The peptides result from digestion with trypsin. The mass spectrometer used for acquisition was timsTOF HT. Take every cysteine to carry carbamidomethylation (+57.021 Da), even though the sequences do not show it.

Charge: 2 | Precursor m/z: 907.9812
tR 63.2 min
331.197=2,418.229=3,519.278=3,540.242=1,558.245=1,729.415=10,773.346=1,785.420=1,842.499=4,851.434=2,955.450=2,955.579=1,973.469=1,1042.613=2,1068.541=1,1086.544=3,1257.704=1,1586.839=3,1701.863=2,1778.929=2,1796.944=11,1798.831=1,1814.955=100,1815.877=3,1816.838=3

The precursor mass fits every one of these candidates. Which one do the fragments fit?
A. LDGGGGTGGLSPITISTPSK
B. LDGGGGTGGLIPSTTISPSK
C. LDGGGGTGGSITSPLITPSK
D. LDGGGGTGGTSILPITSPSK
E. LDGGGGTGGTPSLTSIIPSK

Select D (LDGGGGTGGTSILPITSPSK).

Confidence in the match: firm
Ions assigned: 331.197: y3; 418.229: y4; 519.278: y5; 540.242: b7-H2O; 558.245: b7; 729.415: y7; 773.346: b10; 842.499: y8; 851.434: y19++; 955.450: b12-H2O; 955.579: y9; 1042.613: y10; 1068.541: b13-H2O; 1086.544: b13; 1257.704: y13; 1586.839: y18; 1701.863: y19; 1814.955: parent